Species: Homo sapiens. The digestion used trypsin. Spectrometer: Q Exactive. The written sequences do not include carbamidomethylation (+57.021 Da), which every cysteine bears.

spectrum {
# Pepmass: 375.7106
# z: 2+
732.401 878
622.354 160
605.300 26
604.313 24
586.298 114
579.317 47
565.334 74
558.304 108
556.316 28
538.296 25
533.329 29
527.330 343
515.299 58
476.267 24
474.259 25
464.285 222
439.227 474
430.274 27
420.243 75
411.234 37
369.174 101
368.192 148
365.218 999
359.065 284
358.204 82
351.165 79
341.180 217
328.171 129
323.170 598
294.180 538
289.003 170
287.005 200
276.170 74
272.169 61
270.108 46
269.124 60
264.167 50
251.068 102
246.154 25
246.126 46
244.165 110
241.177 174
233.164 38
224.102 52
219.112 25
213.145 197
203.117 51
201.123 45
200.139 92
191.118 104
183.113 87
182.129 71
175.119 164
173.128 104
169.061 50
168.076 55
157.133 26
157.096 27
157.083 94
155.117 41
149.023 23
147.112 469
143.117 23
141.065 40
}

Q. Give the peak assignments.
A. 147.112 [y1 +K], 294.180 [y2 +F], 365.218 [y3 +A], 464.285 [y4 +V], 565.334 [y5 +T], 622.354 [y6 +G], 604.313 [b6], 276.170 [y2-H2O], 168.076 [b2-H2O], 169.061 [b2-NH3], 269.124 [b3-H2O], 270.108 [b3-NH3], 368.192 [b4-H2O], 369.174 [b4-NH3], 439.227 [b5-H2O], 586.298 [b6-H2O]

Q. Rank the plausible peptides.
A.
1. QGTVAFK (confident)